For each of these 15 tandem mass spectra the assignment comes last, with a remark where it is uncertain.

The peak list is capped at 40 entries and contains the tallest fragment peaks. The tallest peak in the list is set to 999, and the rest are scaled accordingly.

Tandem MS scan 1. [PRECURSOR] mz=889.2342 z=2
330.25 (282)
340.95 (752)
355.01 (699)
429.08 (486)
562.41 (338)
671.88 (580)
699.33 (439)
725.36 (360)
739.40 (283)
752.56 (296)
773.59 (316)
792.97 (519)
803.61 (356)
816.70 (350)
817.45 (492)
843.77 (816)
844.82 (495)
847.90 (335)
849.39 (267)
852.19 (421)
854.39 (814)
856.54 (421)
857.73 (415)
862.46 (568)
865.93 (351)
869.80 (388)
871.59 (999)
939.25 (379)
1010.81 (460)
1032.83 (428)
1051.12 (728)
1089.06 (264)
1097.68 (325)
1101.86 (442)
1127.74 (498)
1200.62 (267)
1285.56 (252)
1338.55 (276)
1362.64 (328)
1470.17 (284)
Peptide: no reliable match

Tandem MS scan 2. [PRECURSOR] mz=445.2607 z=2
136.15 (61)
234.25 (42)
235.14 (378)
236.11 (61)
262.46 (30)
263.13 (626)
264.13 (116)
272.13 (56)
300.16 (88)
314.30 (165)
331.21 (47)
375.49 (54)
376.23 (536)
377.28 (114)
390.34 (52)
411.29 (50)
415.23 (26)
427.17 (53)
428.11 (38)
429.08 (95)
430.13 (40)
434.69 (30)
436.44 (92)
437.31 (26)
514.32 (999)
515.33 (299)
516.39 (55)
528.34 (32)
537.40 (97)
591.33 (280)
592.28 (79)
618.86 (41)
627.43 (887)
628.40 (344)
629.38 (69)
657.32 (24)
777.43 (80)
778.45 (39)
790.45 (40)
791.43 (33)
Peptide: VYLPLER [50%]; alternatively none of these [50%]
Peaks accounted for:
136.15	imm Y
235.14	a2
263.13	b2
314.30	y5^2+
376.23	b3
377.28	b3 M+1
436.44	parent-18^2+
514.32	y4
515.33	y4 M+1
627.43	y5
628.40	y5 M+1
790.45	y6

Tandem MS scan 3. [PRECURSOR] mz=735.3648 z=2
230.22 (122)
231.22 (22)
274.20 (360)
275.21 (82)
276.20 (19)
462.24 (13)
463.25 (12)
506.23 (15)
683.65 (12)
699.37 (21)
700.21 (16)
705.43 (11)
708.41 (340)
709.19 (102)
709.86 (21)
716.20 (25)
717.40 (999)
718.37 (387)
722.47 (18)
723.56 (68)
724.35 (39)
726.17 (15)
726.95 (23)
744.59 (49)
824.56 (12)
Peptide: unknown

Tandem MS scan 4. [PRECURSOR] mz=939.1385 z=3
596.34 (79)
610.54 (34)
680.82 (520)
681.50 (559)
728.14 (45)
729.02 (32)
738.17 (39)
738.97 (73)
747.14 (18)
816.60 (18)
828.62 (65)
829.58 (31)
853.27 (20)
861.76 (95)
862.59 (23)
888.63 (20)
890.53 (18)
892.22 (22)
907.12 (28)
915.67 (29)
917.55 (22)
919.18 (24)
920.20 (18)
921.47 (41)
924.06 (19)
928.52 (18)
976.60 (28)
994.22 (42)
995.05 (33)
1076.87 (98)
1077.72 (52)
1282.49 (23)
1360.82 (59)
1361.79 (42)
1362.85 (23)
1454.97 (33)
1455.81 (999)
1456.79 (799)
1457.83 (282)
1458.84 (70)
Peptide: no reliable match

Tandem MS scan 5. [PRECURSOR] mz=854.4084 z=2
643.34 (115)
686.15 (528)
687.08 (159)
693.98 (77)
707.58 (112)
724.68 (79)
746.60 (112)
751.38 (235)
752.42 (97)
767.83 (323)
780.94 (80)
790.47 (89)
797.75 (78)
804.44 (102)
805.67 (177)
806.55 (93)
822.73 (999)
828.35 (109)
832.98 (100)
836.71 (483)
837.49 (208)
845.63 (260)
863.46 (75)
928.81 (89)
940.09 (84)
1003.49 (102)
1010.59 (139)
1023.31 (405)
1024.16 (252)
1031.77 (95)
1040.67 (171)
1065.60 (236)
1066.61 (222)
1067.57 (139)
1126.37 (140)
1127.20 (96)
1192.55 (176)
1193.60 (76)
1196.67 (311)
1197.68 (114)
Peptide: no reliable match

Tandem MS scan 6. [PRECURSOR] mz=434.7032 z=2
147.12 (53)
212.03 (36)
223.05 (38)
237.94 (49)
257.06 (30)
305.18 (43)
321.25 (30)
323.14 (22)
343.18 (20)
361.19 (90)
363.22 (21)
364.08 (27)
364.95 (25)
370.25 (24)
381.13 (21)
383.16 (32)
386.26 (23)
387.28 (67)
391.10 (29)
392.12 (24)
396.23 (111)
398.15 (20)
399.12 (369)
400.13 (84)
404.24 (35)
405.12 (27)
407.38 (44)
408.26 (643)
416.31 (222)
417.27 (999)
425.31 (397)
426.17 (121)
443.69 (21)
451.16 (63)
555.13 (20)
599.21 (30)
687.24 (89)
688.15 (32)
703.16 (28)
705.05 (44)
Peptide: no confident match

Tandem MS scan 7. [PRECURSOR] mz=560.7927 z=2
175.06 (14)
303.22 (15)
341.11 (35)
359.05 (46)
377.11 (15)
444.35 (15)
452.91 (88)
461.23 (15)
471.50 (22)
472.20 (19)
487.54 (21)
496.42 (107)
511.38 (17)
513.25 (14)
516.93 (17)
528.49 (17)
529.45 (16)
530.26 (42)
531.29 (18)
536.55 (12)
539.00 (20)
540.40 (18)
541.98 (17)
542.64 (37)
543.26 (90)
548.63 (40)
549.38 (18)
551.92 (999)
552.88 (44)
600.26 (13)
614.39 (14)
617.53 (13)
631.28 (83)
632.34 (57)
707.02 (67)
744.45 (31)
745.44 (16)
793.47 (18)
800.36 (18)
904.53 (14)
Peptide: ESC[Carbamidomethyl]ITNLKR [98%]
PTMs: carbamidomethylation on C3
Precursor mass error: +0.2 ppm
Protein's organism: Chlamydomonas reinhardtii
Peaks accounted for:
359.05	b3-18
452.91	y7^2+
496.42	y8^2+
530.26	y4
531.29	y4 M+1
551.92	parent-18^2+
631.28	y5
744.45	y6
745.44	y6 M+1

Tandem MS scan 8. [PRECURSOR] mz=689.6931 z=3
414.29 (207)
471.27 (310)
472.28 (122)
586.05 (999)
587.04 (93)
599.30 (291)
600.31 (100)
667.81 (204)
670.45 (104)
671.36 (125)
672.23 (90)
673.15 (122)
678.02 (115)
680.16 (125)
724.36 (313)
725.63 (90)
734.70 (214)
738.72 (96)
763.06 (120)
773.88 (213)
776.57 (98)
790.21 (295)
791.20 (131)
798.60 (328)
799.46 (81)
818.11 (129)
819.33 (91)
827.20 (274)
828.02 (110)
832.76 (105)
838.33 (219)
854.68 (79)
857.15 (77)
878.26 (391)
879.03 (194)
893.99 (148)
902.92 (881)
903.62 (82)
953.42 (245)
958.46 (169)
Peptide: no confident match

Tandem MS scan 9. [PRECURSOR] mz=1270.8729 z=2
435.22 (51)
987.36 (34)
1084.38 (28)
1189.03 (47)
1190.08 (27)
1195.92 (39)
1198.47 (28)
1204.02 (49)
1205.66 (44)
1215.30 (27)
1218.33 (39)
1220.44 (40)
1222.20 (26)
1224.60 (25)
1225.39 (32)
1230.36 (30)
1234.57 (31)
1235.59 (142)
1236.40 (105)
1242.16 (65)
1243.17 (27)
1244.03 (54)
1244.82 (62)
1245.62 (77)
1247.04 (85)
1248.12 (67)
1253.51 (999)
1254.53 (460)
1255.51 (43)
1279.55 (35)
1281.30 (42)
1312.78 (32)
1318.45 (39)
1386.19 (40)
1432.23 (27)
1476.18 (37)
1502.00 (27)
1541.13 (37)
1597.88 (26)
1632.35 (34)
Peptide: no confident match

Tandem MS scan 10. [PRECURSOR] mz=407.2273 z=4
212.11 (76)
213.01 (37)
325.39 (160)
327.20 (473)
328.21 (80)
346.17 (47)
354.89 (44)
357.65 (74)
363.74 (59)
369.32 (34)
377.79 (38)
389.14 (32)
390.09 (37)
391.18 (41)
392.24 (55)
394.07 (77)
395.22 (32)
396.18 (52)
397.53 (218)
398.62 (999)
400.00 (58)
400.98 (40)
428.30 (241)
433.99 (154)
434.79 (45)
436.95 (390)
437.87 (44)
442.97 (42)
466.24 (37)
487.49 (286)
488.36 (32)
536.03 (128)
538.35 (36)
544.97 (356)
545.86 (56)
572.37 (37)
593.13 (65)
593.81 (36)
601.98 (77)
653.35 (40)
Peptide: RVAPNDTGHVIYKR [85%]; alternatively none of these [15%]
PTMs: none
Precursor mass error: +0.2 ppm
Protein's organism: Chlamydomonas reinhardtii
Peaks accounted for:
325.39	y8^3+
327.20	b3
377.79	b7^2+
433.99	y11^3+
436.95	y7^2+
466.24	y3
487.49	y8^2+
536.03	y9-18^2+
538.35	b5
544.97	y9^2+
601.98	y10^2+
653.35	b6

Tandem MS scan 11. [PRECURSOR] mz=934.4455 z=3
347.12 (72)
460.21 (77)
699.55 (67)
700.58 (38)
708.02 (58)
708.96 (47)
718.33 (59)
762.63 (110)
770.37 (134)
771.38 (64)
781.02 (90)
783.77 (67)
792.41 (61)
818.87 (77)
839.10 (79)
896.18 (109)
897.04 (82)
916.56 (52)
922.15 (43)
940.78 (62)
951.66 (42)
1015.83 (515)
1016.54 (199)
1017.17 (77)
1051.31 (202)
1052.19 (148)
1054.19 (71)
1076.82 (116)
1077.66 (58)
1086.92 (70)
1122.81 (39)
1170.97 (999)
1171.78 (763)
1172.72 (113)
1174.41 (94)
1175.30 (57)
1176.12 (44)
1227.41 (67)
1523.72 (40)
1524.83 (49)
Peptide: no reliable match

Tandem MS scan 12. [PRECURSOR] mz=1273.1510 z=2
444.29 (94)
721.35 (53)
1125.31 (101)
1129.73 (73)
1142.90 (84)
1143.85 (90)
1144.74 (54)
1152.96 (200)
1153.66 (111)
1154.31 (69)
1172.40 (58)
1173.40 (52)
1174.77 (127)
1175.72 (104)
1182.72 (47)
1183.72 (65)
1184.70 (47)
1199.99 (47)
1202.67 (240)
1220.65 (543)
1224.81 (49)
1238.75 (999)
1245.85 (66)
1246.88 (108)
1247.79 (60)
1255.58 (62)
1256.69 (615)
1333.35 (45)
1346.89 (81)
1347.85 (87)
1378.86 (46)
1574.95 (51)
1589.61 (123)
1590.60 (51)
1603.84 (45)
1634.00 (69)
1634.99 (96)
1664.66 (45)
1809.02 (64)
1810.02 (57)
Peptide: QLPDGNISFNLTAGPENFSVPVTK [60%]; alternatively none of these [40%]
Peaks accounted for:
444.29	y4
721.35	b7-17
1143.85	y22-18^2+
1152.96	y22^2+
1174.77	y11
1175.72	y11 M+1
1182.72	b11-17
1245.85	y12
1346.89	y13

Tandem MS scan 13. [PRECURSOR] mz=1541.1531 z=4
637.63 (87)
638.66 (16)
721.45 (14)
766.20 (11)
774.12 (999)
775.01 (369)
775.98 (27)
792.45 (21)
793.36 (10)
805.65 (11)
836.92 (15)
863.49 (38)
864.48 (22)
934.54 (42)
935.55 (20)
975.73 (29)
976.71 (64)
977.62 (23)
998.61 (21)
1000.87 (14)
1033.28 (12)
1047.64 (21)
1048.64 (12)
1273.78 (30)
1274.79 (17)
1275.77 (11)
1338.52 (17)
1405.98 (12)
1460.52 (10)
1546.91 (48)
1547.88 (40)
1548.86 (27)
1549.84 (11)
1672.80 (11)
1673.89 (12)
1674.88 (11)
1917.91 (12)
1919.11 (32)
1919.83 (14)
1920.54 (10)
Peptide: unidentified

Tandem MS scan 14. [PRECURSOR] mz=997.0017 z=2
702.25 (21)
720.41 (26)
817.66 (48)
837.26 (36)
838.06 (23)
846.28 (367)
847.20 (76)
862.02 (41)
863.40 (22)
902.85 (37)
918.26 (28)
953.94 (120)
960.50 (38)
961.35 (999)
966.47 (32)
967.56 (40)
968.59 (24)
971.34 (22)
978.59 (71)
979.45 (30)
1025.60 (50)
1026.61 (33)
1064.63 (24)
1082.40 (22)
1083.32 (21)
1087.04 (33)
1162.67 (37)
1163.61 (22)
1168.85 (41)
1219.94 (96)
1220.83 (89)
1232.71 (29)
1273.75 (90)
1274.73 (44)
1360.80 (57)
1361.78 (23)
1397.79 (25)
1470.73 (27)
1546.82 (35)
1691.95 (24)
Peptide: no peptide assigned

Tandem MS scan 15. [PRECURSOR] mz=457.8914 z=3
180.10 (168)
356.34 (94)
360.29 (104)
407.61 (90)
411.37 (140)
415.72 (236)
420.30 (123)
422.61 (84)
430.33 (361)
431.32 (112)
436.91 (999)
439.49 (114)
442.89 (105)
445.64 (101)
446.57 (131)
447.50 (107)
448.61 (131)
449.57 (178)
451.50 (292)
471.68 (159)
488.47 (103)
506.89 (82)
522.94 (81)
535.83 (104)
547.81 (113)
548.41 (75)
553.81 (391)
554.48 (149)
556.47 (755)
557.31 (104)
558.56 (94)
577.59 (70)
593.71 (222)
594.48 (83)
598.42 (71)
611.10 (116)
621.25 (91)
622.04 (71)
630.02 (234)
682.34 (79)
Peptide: not identified

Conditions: The sample derives from Chlamydomonas reinhardtii. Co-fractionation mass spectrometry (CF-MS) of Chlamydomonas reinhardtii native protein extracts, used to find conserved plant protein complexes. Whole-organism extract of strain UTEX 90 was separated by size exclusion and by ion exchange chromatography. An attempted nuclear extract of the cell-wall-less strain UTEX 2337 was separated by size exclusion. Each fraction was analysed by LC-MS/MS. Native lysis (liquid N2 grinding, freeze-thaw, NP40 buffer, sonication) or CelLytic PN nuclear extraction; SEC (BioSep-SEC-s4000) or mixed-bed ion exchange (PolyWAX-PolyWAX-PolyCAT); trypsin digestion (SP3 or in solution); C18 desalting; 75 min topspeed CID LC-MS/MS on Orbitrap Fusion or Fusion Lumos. Peptides were generated by digestion with trypsin. Fragment m/z values are accurate only to about 0.5.